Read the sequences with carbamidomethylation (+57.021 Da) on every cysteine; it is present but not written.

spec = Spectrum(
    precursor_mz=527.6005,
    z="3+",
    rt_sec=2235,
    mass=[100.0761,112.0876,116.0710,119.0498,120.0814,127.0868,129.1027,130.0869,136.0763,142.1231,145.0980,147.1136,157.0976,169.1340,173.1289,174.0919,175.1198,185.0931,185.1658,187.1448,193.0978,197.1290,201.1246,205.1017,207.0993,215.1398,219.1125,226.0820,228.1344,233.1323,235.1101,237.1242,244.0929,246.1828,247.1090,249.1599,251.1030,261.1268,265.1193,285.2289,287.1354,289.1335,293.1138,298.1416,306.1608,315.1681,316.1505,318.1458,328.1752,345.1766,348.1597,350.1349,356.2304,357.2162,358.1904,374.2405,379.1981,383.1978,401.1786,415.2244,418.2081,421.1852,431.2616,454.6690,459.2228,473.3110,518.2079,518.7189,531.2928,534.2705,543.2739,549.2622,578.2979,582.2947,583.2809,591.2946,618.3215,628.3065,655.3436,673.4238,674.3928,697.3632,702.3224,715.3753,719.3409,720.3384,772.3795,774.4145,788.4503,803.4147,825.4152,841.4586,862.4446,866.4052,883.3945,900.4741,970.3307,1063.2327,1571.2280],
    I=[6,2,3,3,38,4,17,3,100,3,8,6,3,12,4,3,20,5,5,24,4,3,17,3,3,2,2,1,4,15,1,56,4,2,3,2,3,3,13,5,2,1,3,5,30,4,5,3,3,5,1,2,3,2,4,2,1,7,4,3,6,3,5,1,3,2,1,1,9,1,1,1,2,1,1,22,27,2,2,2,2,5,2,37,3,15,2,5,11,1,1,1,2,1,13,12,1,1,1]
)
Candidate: M[+15.9949]ISKQDFPSINER
Certainty: 0.99
Also possible: none found
Elemental formula: C67H109N19O23S
Mass error: +8.4 ppm
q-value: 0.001
Source protein: Chemotaxis protein CheY (HMPREF9195_02113, A0AA87NQ80)
Measured neutral mass: 1579.780 Da
Fragment assignments: immonium R-NH3 112.0876; immonium F 120.0814; y1 175.1198; b2-CH4SO 197.1290; a2 233.1323; b2 261.1268; y2-NH3 287.1354; int(SIN) 315.1681; b3 348.1597; y6++ 358.1904; y3-NH3 401.1786; y3 418.2081; b4-NH3 459.2228; y4 531.2928; b10++ 582.2947; y5 618.3215; b6-CH4SO 655.3436; y6-H2O 697.3632; b6-NH3 702.3224; y6 715.3753; b6 719.3409; y7 862.4446; b7 866.4052

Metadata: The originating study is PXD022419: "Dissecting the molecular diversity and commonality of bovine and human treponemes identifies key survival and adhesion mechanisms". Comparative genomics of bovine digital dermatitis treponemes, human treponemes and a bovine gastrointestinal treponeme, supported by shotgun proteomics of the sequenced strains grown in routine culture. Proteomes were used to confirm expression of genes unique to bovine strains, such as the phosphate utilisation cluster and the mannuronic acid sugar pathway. Experimental condition: organism: Treponema sp. T19; material: cell pellet. Protease used: trypsin. What were the spectra measured on? Q Exactive.